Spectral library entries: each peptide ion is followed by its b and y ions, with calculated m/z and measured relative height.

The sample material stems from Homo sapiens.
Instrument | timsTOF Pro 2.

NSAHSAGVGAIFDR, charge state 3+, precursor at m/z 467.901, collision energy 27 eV
290.146, int 725 y2
437.214, int 849 y3
550.298, int 999 y4
568.247, int 758 b6
621.336, int 575 y5
625.269, int 470 b7
678.357, int 712 y6
724.337, int 920 b8
781.359, int 816 b9
834.447, int 568 y8
852.396, int 718 b10

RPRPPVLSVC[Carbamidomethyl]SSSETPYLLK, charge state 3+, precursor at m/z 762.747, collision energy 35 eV
633.397, int 557 y5
712.377, int 666 b13++
734.445, int 659 y6
776.899, int 897 b14++
827.422, int 788 b15++
950.519, int 306 y8
957.481, int 999 b17++
1014.023, int 727 b18++

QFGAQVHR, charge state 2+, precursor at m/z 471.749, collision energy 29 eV
312.178, int 993 y2
333.156, int 519 b3
411.246, int 999 y3
539.305, int 525 y4
610.342, int 451 y5
667.363, int 891 y6
814.432, int 628 y7

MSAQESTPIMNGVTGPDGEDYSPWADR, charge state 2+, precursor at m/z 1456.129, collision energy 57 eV
547.218, int 852 b5
634.250, int 605 b6
644.315, int 623 y5
731.347, int 760 y6
735.298, int 568 b7
894.410, int 917 y7
945.435, int 999 b9
1447.656, int 687 b14

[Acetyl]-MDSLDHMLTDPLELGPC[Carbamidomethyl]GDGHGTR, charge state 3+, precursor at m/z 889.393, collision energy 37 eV
478.704, int 999 y9++
507.215, int 744 y10++
563.757, int 832 y11++
628.278, int 881 y12++
642.295, int 695 y6
649.773, int 757 b11++
699.317, int 434 y7
733.346, int 919 y14++
741.287, int 502 b6
770.837, int 627 b13++
956.400, int 434 y9
963.446, int 354 y18++
985.412, int 341 b8
1013.422, int 422 y10
1086.459, int 279 b9
1126.506, int 527 y11
1201.486, int 540 b10
1298.539, int 645 b11
1411.623, int 416 b12

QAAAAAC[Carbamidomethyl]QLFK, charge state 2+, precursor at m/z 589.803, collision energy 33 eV
294.181, int 320 y2
407.265, int 412 y3
413.214, int 156 b5
535.324, int 353 y4
695.354, int 695 y5
766.392, int 836 y6
837.429, int 999 y7
908.466, int 635 y8
979.503, int 290 y9
1032.493, int 316 b10
1050.540, int 223 y10

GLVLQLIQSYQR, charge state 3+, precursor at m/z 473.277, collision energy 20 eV
341.169, int 999 y5++
397.711, int 873 y6++
454.253, int 95 y7++
511.324, int 421 b5
553.273, int 878 y4
624.408, int 762 b6
681.331, int 373 y5
794.416, int 652 y6
907.500, int 137 y7

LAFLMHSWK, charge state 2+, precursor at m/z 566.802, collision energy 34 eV
332.197, int 285 b3
420.224, int 999 y3
445.281, int 521 b4
557.283, int 365 y4
688.324, int 429 y5
801.408, int 345 y6
948.476, int 401 y7
1019.513, int 233 y8

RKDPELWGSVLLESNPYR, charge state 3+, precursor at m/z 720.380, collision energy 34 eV
313.666, int 507 b5++
370.208, int 939 b6++
400.230, int 819 b3
435.235, int 552 y3
463.248, int 662 b7++
491.759, int 627 b8++
535.275, int 944 b9++
545.798, int 874 y9++
549.278, int 236 y4
584.809, int 793 b10++
626.326, int 487 b5
636.310, int 582 y5
641.351, int 587 b11++
739.410, int 346 b6
762.414, int 301 b13++
765.353, int 999 y6
805.930, int 286 b14++
878.437, int 642 y7
880.454, int 226 y15++
925.489, int 402 b7
982.510, int 266 b8
991.521, int 266 y8
1069.542, int 522 b9
1090.589, int 397 y9
1168.611, int 381 b10
1177.621, int 507 y10
1234.643, int 141 y11